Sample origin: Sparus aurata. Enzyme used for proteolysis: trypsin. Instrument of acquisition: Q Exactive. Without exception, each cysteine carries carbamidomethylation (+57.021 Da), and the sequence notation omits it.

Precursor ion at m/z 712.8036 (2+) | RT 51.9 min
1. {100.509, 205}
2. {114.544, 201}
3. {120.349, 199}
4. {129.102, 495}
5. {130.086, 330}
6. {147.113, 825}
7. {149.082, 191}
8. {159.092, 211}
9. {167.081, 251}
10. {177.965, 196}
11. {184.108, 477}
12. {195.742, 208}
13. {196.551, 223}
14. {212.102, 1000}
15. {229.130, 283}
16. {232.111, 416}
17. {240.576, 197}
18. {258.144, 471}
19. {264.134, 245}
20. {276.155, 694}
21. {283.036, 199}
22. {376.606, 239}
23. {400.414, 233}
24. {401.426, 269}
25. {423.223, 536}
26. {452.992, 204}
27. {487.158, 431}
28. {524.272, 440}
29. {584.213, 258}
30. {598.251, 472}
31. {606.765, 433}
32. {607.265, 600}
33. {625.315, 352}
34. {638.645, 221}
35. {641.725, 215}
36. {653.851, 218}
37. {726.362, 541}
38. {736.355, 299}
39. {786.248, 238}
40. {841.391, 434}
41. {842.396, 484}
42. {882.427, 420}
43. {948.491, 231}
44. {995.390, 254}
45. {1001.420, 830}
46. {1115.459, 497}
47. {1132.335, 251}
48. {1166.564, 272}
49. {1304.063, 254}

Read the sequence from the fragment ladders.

The neutral mass of the precursor (m/z 712.8036, 2+) is 1423.593 Da.

Start at 19.018 (water plus a proton) and follow the y series from the C-terminus:
y1 147.113: +128.095 = K
y2 276.155: +129.042 = E
y3 423.223: +147.068 = F
y4 524.272: +101.049 = T
y5 625.315: +101.043 = T
y6 726.362: +101.047 = T
y7 841.391: +115.029 = D
y8 1001.420: +160.029 = C(+57.02)
y9 1115.459: +114.039 = N
From the last y ion up to MH+: 309.14 = an open gap

So far the sequence reads (309.14 Da)NCDTTTFEK, with masses in place of the unread parts.

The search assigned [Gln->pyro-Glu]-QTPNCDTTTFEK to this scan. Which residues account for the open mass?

Gap 309.14 -> [Gln->pyro-Glu]-QTP (309.132)
Total: 1423.593 Da calculated, 1423.593 Da from the precursor.

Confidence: 0.99
Interpreted peaks:
* 147.113 = y(1)
* 276.155 = y(2)
* 423.223 = y(3)
* 524.272 = y(4)
* 625.315 = y(5)
* 726.362 = y(6)
* 841.391 = y(7)
* 1001.420 = y(8)
* 1115.459 = y(9)
* 606.765 = y(10)^2
* 584.213 = b(5)
* 129.102 = y(1)-18
* 130.086 = y(1)-17
* 258.144 = y(2)-18
* 598.251 = y(10)-17^2
* 184.108 = int(PN-28)
* 212.102 = int(PN)
* 487.158 = int(PNCD)
* 607.265 = y(10)^2 isotope